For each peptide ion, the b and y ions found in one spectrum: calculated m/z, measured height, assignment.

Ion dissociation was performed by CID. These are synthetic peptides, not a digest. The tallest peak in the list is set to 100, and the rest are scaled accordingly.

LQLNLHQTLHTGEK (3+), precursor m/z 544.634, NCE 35
- 167.092 ... 1 (y3 2+)
- 242.150 ... 64 (b2)
- 276.155 ... 2 (y2)
- 286.145 ... 3 (y5 2+)
- 333.177 ... 3 (y3)
- 342.687 ... 2 (y6 2+)
- 355.234 ... 9 (b3)
- 360.214 ... 2 (b6 2+)
- 393.211 ... 1 (y7 2+)
- 424.243 ... 4 (b7 2+)
- 434.225 ... 9 (y4)
- 457.241 ... 9 (y8 2+)
- 469.277 ... 4 (b4)
- 474.767 ... 2 (b8 2+)
- 525.770 ... 39 (y9 2+)
- 531.309 ... 3 (b9 2+)
- 571.283 ... 13 (y5)
- 582.312 ... 15 (y10 2+)
- 582.361 ... 15 (b5)
- 599.838 ... 7 (b10 2+)
- 639.333 ... 100 (y11 2+)
- 650.362 ... 3 (b11 2+)
- 678.873 ... 4 (b12 2+)
- 684.367 ... 9 (y6)
- 719.420 ... 6 (b6)
- 743.394 ... 31 (b13 2+)
- 759.905 ... 92 (y13 2+)
- 785.415 ... 11 (y7)
- 847.478 ... 1 (b7)
- 913.474 ... 8 (y8)
- 948.526 ... 1 (b8)
- 1050.533 ... 2 (y9)
- 1061.610 ... 1 (b9)
- 1163.617 ... 1 (y10)
- 1198.669 ... 1 (b10)
- 1277.660 ... 1 (y11)
- 1356.738 ... 1 (b12)

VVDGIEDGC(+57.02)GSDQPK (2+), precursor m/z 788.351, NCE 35
- 244.166 ... 7 (y2)
- 314.171 ... 3 (b3)
- 371.193 ... 5 (b4)
- 372.224 ... 6 (y3)
- 396.171 ... 1 (y7 2+)
- 482.195 ... 3 (y9 2+)
- 484.277 ... 15 (b5)
- 487.251 ... 6 (y4)
- 546.717 ... 2 (y10 2+)
- 574.283 ... 6 (y5)
- 603.259 ... 2 (y11 2+)
- 613.319 ... 11 (b6)
- 631.305 ... 22 (y6)
- 631.770 ... 22 (y12 2+)
- 689.283 ... 43 (y13 2+)
- 728.346 ... 15 (b7)
- 738.817 ... 5 (y14 2+)
- 791.335 ... 1 (y7)
- 848.357 ... 38 (y8)
- 945.398 ... 8 (b9)
- 963.384 ... 51 (y9)
- 1002.420 ... 3 (b10)
- 1089.452 ... 4 (b11)
- 1092.426 ... 100 (y10)
- 1204.479 ... 12 (b12)
- 1205.510 ... 8 (y11)
- 1262.532 ... 12 (y12)
- 1332.537 ... 25 (b13)
- 1377.559 ... 18 (y13)
- 1429.590 ... 1 (b14)
- 1476.627 ... 1 (y14)

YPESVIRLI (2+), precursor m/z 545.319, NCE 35
- 245.186 ... 3 (y2)
- 261.123 ... 11 (b2)
- 307.223 ... 1 (y5 2+)
- 390.166 ... 11 (b3)
- 401.287 ... 18 (y3)
- 415.261 ... 1 (y7 2+)
- 423.229 ... 9 (b7 2+)
- 463.787 ... 100 (y8 2+)
- 477.198 ... 4 (b4)
- 479.771 ... 17 (b8 2+)
- 514.371 ... 33 (y4)
- 576.266 ... 6 (b5)
- 613.440 ... 14 (y5)
- 689.350 ... 3 (b6)
- 700.472 ... 33 (y6)
- 829.514 ... 33 (y7)
- 845.452 ... 5 (b7)
- 926.567 ... 6 (y8)
- 958.536 ... 2 (b8)

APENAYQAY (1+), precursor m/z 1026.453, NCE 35
- 298.140 ... 1 (b3)
- 381.177 ... 3 (y3)
- 412.183 ... 20 (b4)
- 483.220 ... 25 (b5)
- 544.240 ... 2 (y4)
- 615.277 ... 3 (y5)
- 646.283 ... 38 (b6)
- 729.320 ... 9 (y6)
- 774.342 ... 82 (b7)
- 845.379 ... 100 (b8)
- 858.363 ... 4 (y7)
- 955.416 ... 6 (y8)

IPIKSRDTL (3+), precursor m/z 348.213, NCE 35
- 132.102 ... 1 (y1)
- 211.144 ... 2 (b2)
- 226.665 ... 1 (b4 2+)
- 233.150 ... 1 (y2)
- 252.642 ... 1 (y4 2+)
- 270.181 ... 1 (b5 2+)
- 296.158 ... 1 (y5 2+)
- 324.228 ... 1 (b3)
- 348.177 ... 1 (y3)
- 348.232 ... 1 (b6 2+)
- 360.206 ... 1 (y6 2+)
- 405.745 ... 1 (b7 2+)
- 416.748 ... 10 (y7 2+)
- 452.323 ... 1 (b4)
- 456.269 ... 3 (b8 2+)
- 465.274 ... 100 (y8 2+)
- 504.278 ... 1 (y4)
- 539.355 ... 1 (b5)
- 591.310 ... 1 (y5)
- 719.405 ... 1 (y6)

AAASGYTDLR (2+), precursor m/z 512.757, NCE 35
- 175.119 ... 7 (y1)
- 214.119 ... 9 (b3)
- 288.203 ... 21 (y2)
- 301.151 ... 12 (b4)
- 334.174 ... 7 (y5 2+)
- 358.172 ... 21 (b5)
- 362.685 ... 2 (y6 2+)
- 403.230 ... 6 (y3)
- 406.201 ... 5 (y7 2+)
- 441.719 ... 82 (y8 2+)
- 477.238 ... 11 (y9 2+)
- 504.278 ... 100 (y4)
- 521.235 ... 4 (b6)
- 622.283 ... 3 (b7)
- 667.341 ... 28 (y5)
- 724.362 ... 34 (y6)
- 737.310 ... 15 (b8)
- 811.394 ... 26 (y7)
- 850.394 ... 3 (b9)
- 882.432 ... 20 (y8)
- 953.469 ... 1 (y9)

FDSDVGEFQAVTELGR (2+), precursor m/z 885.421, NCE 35
- 263.103 ... 2 (b2)
- 345.224 ... 12 (y3)
- 350.135 ... 3 (b3)
- 437.243 ... 1 (y8 2+)
- 465.162 ... 8 (b4)
- 474.267 ... 15 (y4)
- 564.230 ... 20 (b5)
- 575.299 ... 73 (y10 2+)
- 575.315 ... 73 (y5)
- 621.251 ... 4 (b6)
- 653.344 ... 4 (y12 2+)
- 674.383 ... 27 (y6)
- 745.420 ... 41 (y7)
- 750.294 ... 22 (b7)
- 754.373 ... 9 (y14 2+)
- 811.886 ... 2 (y15 2+)
- 873.479 ... 33 (y8)
- 897.362 ... 9 (b8)
- 1020.547 ... 55 (y9)
- 1025.421 ... 15 (b9)
- 1096.458 ... 14 (b10)
- 1149.590 ... 14 (y10)
- 1195.527 ... 37 (b11)
- 1206.611 ... 100 (y11)
- 1296.574 ... 9 (b12)
- 1305.680 ... 14 (y12)
- 1420.707 ... 2 (y13)
- 1425.617 ... 8 (b13)
- 1507.739 ... 1 (y14)
- 1538.701 ... 11 (b14)
- 1595.722 ... 3 (b15)
- 1622.766 ... 1 (y15)

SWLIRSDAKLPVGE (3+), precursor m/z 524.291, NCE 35
- 148.060 ... 1 (y1)
- 205.082 ... 7 (y2)
- 274.119 ... 100 (b2)
- 304.150 ... 1 (y3)
- 328.698 ... 3 (b5 2+)
- 357.213 ... 1 (y7 2+)
- 372.214 ... 1 (b6 2+)
- 387.203 ... 16 (b3)
- 401.203 ... 4 (y4)
- 414.727 ... 1 (y8 2+)
- 429.727 ... 5 (b7 2+)
- 458.243 ... 3 (y9 2+)
- 465.246 ... 3 (b8 2+)
- 500.287 ... 3 (b4)
- 514.287 ... 2 (y5)
- 529.293 ... 1 (b9 2+)
- 536.293 ... 24 (y10 2+)
- 592.835 ... 93 (y11 2+)
- 634.362 ... 2 (b11 2+)
- 642.382 ... 4 (y6)
- 649.377 ... 30 (y12 2+)
- 656.388 ... 3 (b5)
- 683.896 ... 34 (b12 2+)
- 712.406 ... 25 (b13 2+)
- 713.419 ... 15 (y7)
- 742.417 ... 6 (y13 2+)
- 743.420 ... 6 (b6)
- 828.446 ... 1 (y8)
- 858.447 ... 1 (b7)
- 915.478 ... 3 (y9)
- 929.484 ... 4 (b8)
- 1057.579 ... 1 (b9)
- 1170.663 ... 1 (b10)

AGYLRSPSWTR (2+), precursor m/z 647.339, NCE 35
- 276.167 ... 10 (y2)
- 281.161 ... 1 (b5 2+)
- 292.129 ... 23 (b3)
- 323.669 ... 1 (y5 2+)
- 367.185 ... 2 (y6 2+)
- 373.203 ... 5 (b7 2+)
- 405.213 ... 9 (b4)
- 416.719 ... 8 (b8 2+)
- 445.236 ... 15 (y7 2+)
- 462.246 ... 11 (y3)
- 501.778 ... 16 (y8 2+)
- 549.278 ... 6 (y4)
- 560.283 ... 9 (b10 2+)
- 561.314 ... 58 (b5)
- 583.309 ... 23 (y9 2+)
- 648.346 ... 1 (b6)
- 733.363 ... 100 (y6)
- 745.399 ... 5 (b7)
- 832.431 ... 50 (b8)
- 889.464 ... 6 (y7)
- 1002.548 ... 3 (y8)
- 1018.510 ... 34 (b9)
- 1119.558 ... 27 (b10)
- 1165.611 ... 2 (y9)

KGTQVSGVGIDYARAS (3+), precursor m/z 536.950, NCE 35
- 177.087 ... 3 (y2)
- 186.124 ... 1 (b2)
- 284.148 ... 5 (y5 2+)
- 287.171 ... 1 (b3)
- 301.169 ... 1 (b6 2+)
- 329.680 ... 1 (b7 2+)
- 333.188 ... 16 (y3)
- 341.661 ... 10 (y6 2+)
- 379.214 ... 7 (b8 2+)
- 398.203 ... 13 (y7 2+)
- 404.225 ... 47 (y4)
- 407.725 ... 14 (b9 2+)
- 415.230 ... 5 (b4)
- 426.714 ... 21 (y8 2+)
- 464.267 ... 87 (b10 2+)
- 476.248 ... 2 (y9 2+)
- 504.759 ... 4 (y10 2+)
- 514.298 ... 7 (b5)
- 521.780 ... 76 (b11 2+)
- 548.275 ... 2 (y11 2+)
- 567.289 ... 49 (y5)
- 597.809 ... 2 (y12 2+)
- 601.330 ... 3 (b6)
- 603.312 ... 52 (b12 2+)
- 638.830 ... 23 (b13 2+)
- 658.352 ... 8 (b7)
- 661.839 ... 1 (y13 2+)
- 682.315 ... 100 (y6)
- 712.362 ... 1 (y14 2+)
- 716.881 ... 58 (b14 2+)
- 740.873 ... 4 (y15 2+)
- 752.399 ... 58 (b15 2+)
- 757.420 ... 28 (b8)
- 795.400 ... 5 (y7)
- 814.442 ... 42 (b9)
- 852.421 ... 9 (y8)
- 927.526 ... 8 (b10)
- 1008.511 ... 1 (y10)
- 1042.553 ... 6 (b11)
- 1095.543 ... 1 (y11)

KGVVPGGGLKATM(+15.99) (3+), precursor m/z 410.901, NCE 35
- 143.100 ... 2 (b3 2+)
- 166.053 ... 23 (y1)
- 186.124 ... 1 (b2)
- 233.620 ... 1 (y4 2+)
- 241.160 ... 10 (b5 2+)
- 267.101 ... 11 (y2)
- 269.671 ... 14 (b6 2+)
- 285.192 ... 3 (b3)
- 290.162 ... 14 (y5 2+)
- 298.182 ... 24 (b7 2+)
- 318.673 ... 26 (y6 2+)
- 326.692 ... 23 (b8 2+)
- 338.138 ... 27 (y3)
- 347.184 ... 38 (y7 2+)
- 383.235 ... 100 (b9 2+)
- 384.261 ... 97 (b4)
- 424.221 ... 73 (y9 2+)
- 447.282 ... 7 (b10 2+)
- 466.233 ... 86 (y4)
- 473.755 ... 10 (y10 2+)
- 481.313 ... 1 (b5)
- 482.801 ... 30 (b11 2+)
- 523.289 ... 1 (y11 2+)
- 533.324 ... 77 (b12 2+)
- 538.335 ... 40 (b6)
- 551.800 ... 8 (y12 2+)
- 579.317 ... 20 (y5)
- 595.356 ... 21 (b7)
- 636.339 ... 15 (y6)
- 652.378 ... 52 (b8)
- 693.360 ... 8 (y7)
- 750.381 ... 14 (y8)
- 765.462 ... 8 (b9)
- 847.434 ... 1 (y9)
- 893.557 ... 1 (b10)
- 946.503 ... 1 (y10)

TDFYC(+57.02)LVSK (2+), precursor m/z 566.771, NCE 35
- 217.082 ... 26 (b2)
- 234.145 ... 16 (y2)
- 303.668 ... 1 (y5 2+)
- 333.213 ... 8 (y3)
- 364.150 ... 20 (b3)
- 385.199 ... 1 (y6 2+)
- 446.297 ... 8 (y4)
- 458.733 ... 38 (y7 2+)
- 516.247 ... 2 (y8 2+)
- 527.214 ... 10 (b4)
- 606.328 ... 44 (y5)
- 687.244 ... 3 (b5)
- 769.391 ... 60 (y6)
- 800.328 ... 6 (b6)
- 899.397 ... 20 (b7)
- 916.460 ... 100 (y7)
- 986.429 ... 4 (b8)
- 1031.487 ... 3 (y8)